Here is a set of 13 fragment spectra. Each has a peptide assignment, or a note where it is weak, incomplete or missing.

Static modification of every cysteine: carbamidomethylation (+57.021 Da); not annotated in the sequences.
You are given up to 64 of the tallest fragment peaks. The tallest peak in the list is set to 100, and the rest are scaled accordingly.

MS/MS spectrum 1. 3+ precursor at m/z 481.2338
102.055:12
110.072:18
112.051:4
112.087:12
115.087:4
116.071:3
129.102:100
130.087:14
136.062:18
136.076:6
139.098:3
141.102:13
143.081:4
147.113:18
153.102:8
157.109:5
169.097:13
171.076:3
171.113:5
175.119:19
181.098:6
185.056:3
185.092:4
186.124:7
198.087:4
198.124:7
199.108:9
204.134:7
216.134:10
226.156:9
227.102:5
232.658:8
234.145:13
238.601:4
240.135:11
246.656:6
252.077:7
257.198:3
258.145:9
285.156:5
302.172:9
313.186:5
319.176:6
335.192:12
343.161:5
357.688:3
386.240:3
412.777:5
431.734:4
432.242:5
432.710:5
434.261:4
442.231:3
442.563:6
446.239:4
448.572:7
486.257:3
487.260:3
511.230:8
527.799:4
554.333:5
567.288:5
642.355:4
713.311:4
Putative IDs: no peptide assigned
Neutral mass: 1440.680 Da

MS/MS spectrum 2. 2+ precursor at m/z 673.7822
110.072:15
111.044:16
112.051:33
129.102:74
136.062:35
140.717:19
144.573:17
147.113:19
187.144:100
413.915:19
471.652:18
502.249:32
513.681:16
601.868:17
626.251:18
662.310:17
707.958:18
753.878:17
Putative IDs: not identified
Neutral mass: 1345.550 Da

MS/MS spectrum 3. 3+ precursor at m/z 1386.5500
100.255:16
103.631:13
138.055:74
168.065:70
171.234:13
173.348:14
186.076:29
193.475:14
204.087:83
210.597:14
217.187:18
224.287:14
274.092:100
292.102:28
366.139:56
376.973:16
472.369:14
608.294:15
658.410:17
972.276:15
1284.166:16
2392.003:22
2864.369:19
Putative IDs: not identified
Neutral mass: 4156.628 Da

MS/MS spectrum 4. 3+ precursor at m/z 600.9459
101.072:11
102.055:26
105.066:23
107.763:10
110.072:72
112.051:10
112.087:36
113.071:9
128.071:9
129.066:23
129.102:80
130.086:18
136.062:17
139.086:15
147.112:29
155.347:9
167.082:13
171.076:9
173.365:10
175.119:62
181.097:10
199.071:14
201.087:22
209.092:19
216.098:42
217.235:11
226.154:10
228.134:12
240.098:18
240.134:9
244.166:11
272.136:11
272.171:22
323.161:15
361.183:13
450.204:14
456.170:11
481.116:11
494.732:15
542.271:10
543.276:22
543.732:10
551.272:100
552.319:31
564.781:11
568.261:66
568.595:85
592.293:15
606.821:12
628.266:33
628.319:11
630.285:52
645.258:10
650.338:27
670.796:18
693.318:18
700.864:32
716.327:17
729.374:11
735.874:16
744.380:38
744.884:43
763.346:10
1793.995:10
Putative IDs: no confident match
Neutral mass: 1799.816 Da

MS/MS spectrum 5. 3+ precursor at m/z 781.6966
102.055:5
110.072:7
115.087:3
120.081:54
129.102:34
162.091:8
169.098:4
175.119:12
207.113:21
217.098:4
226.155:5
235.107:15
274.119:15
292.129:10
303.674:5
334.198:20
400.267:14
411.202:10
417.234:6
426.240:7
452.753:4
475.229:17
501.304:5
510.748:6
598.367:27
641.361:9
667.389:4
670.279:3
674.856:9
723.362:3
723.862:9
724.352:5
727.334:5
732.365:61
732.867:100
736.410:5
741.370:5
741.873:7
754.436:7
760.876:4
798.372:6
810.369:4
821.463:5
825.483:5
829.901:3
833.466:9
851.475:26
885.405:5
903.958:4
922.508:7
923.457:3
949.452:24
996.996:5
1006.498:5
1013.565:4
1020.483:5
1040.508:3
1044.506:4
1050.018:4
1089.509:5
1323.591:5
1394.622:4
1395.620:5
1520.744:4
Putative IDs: {"FSGFSAKPNNSGEAPSS(ph)PTPKR": "strong, 95%"}
Neutral mass: 2342.068 Da
Fragment ions:
102.055:5 "imm(E)"
110.072:7 "unknown"
115.087:3 "unknown"
120.081:54 "imm(F)"
129.102:34 "unknown"
162.091:8 "unknown"
169.098:4 "int(AP)"
175.119:12 "y1"
207.113:21 "a2"
217.098:4 "b2-H2O"
226.155:5 "int(KP)"
235.107:15 "b2"
274.119:15 "b3-H2O"
292.129:10 "b3"
303.674:5 "unknown"
334.198:20 "y6-H3PO4(2+)"
400.267:14 "y3"
411.202:10 "unknown"
417.234:6 "unknown"
426.240:7 "y8-H3PO4(2+)"
452.753:4 "unknown"
475.229:17 "y8(2+)"
501.304:5 "unknown"
510.748:6 "y9(2+)"
598.367:27 "y5"
641.361:9 "unknown"
667.389:4 "y6-H3PO4"
670.279:3 "unknown"
674.856:9 "unknown"
723.362:3 "unknown"
723.862:9 "unknown"
724.352:5 "unknown"
727.334:5 "unknown"
732.365:61 "unknown"
732.867:100 "unknown"
736.410:5 "unknown"
741.370:5 "unknown"
741.873:7 "unknown"
754.436:7 "unknown"
760.876:4 "y15-H3PO4(2+)"
798.372:6 "unknown"
810.369:4 "unknown"
821.463:5 "unknown"
825.483:5 "unknown"
829.901:3 "unknown"
833.466:9 "unknown"
851.475:26 "y8-H3PO4"
885.405:5 "unknown"
903.958:4 "y18-H3PO4(2+)"
922.508:7 "y9-H3PO4"
923.457:3 "unknown"
949.452:24 "y8"
996.996:5 "unknown"
1006.498:5 "unknown"
1013.565:4 "unknown"
1020.483:5 "y9"
1040.508:3 "unknown"
1044.506:4 "unknown"
1050.018:4 "unknown"
1089.509:5 "y21-H2O(2+)"
1323.591:5 "b13"
1394.622:4 "b14"
1395.620:5 "b14 13C"
1520.744:4 "y15-H3PO4"

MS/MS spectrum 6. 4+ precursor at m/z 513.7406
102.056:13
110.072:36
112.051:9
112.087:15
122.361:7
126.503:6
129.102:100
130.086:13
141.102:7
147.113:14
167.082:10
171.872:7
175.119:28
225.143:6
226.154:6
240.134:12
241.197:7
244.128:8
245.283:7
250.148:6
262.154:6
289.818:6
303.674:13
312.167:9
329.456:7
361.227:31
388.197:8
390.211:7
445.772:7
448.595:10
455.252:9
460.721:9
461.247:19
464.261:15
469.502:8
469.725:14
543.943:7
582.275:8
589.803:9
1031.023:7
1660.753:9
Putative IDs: unknown
Neutral mass: 2050.933 Da

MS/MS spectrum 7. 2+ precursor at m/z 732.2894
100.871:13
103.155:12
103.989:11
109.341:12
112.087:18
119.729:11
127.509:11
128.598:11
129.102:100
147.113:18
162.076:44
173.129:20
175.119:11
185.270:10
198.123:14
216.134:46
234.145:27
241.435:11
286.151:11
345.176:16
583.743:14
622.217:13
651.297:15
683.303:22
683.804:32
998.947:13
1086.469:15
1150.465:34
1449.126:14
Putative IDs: none found
Neutral mass: 1462.564 Da

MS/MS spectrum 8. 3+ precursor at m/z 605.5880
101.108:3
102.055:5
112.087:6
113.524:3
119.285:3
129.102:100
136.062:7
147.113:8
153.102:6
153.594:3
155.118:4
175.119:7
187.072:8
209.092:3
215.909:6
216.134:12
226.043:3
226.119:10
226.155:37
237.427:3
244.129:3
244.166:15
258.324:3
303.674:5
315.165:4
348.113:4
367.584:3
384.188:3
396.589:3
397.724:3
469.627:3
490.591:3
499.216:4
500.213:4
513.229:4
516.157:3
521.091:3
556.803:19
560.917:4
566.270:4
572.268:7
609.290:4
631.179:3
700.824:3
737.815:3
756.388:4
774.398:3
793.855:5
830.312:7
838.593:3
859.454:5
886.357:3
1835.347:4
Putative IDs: unidentified
Neutral mass: 1813.742 Da

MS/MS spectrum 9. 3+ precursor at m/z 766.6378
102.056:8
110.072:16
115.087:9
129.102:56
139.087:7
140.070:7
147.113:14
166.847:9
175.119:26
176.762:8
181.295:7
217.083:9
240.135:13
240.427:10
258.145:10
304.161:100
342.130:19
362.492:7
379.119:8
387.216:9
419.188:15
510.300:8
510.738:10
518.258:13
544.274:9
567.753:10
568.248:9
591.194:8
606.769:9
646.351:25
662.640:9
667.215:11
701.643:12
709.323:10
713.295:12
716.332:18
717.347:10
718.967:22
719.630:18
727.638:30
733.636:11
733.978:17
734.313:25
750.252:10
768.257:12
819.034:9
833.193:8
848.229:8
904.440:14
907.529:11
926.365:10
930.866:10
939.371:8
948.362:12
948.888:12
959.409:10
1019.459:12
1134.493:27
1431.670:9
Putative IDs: none found
Neutral mass: 2296.892 Da

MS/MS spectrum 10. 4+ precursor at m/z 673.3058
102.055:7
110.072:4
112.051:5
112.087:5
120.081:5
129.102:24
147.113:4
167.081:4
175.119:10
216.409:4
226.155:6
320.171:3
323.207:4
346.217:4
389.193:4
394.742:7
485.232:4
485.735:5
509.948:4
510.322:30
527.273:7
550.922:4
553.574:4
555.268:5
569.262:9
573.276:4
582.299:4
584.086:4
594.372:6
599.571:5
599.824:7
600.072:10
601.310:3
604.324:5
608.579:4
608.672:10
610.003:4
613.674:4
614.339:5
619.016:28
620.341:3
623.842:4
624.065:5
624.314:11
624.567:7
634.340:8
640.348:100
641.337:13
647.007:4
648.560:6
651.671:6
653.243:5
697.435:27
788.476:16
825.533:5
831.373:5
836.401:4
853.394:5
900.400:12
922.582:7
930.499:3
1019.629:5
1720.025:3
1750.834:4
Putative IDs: unidentified
Neutral mass: 2689.194 Da

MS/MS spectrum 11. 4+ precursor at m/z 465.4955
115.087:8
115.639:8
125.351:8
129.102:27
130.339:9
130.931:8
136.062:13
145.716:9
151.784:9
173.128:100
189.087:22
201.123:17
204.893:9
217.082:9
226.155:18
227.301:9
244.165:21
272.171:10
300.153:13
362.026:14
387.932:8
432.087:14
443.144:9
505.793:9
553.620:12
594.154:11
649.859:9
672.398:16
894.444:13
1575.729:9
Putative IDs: no peptide assigned
Neutral mass: 1857.953 Da

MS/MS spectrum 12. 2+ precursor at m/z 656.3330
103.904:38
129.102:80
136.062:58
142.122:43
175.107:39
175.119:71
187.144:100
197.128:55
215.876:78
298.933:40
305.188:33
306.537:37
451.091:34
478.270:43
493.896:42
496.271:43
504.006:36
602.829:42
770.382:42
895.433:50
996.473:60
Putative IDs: unassigned
Neutral mass: 1310.651 Da

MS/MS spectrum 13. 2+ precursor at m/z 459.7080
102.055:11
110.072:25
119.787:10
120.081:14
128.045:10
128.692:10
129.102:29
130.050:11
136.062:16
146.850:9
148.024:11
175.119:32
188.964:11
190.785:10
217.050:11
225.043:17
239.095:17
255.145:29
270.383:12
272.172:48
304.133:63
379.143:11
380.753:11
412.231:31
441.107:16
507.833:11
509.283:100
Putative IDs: none found
Neutral mass: 917.401 Da

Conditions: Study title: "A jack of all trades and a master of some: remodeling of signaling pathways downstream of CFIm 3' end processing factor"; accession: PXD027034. The sample analysed here came from Homo sapiens. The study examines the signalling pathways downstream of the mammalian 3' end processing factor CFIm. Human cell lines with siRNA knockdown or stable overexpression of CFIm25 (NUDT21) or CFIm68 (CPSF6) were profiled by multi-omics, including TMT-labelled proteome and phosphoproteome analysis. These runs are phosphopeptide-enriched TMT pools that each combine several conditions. Urea lysis, reduction and alkylation, Lys-C/trypsin digestion, C18 desalting, TMT 6-plex labelling, IMAC phosphopeptide enrichment; nano-LC C18 90 min gradient, Q Exactive HF, top-10 data-dependent acquisition. The experiment used Q Exactive HF as its mass spectrometer.